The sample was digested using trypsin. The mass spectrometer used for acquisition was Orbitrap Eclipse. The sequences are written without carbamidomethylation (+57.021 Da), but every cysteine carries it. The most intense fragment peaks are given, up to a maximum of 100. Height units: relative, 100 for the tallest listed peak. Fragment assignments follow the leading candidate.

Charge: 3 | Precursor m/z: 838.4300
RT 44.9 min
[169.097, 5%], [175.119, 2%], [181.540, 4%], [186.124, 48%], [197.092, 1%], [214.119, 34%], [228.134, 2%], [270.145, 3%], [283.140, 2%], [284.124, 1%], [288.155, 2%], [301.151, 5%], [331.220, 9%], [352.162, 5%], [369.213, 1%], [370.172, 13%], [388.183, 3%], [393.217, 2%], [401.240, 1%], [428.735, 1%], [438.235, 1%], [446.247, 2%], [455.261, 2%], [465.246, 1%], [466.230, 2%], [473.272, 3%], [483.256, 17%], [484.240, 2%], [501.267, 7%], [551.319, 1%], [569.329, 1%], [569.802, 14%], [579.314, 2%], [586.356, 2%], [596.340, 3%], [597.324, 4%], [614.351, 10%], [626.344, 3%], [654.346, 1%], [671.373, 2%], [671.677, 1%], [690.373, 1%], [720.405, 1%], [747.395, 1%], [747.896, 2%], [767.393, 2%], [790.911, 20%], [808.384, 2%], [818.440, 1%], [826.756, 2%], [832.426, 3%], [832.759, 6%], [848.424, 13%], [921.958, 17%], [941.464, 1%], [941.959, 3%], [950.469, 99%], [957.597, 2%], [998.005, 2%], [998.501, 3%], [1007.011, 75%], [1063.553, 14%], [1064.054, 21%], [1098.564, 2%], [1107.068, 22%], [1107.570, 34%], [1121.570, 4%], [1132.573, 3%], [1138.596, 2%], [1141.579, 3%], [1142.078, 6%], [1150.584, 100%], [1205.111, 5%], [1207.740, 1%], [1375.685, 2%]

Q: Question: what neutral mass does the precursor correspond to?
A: The value is 2512.268 Da, the product of (m/z − 1.00728) and 3.

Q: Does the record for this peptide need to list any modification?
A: No.

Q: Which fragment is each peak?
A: {"y1": 175.119, "y2": 331.220, "y3": 446.247, "y6 2+": 393.217, "y7 2+": 428.735, "y10": 1138.596, "y10 2+": 569.802, "y11 2+": 626.344, "y12 2+": 690.373, "y13 2+": 747.395, "y14 2+": 790.911, "y15 2+": 848.424, "y16 2+": 921.958, "y17 2+": 950.469, "y18 2+": 1007.011, "y19 2+": 1063.553, "y20 2+": 1107.068, "y21 2+": 1150.584, "y21 3+": 767.393, "b2": 214.119, "b3": 301.151, "b4": 388.183, "b5": 501.267, "b6": 614.351, "b7": 671.373, "b8": 818.440, "b13": 1375.685, "y10-NH3": 1121.570, "y17-H2O 2+": 941.464, "y17-NH3 2+": 941.959, "y18-H2O 2+": 998.005, "y18-NH3 2+": 998.501, "y20-NH3 2+": 1098.564, "y21-H2O 2+": 1141.579, "y21-NH3 2+": 1142.078, "b2-NH3": 197.092, "b3-H2O": 283.140, "b3-NH3": 284.124, "b4-H2O": 370.172, "b5-H2O": 483.256, "b5-NH3": 484.240, "b6-H2O": 596.340, "b6-NH3": 597.324, "b7-NH3": 654.346, "a2": 186.124, "a5": 473.272, "a6": 586.356, "p-H2O 3+": 832.426, "p-NH3 3+": 832.759, "int(PA)": 169.097, "int(SSI-H2O)": 270.145, "int(SSI)": 288.155, "int(SSIL)": 401.240, "y13 2+ 13C": 747.896, "y19 2+ 13C": 1064.054, "y20 2+ 13C": 1107.570}

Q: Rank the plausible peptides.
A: NVSSILGFDSNQLPANAPIEDRR
Confidence: confident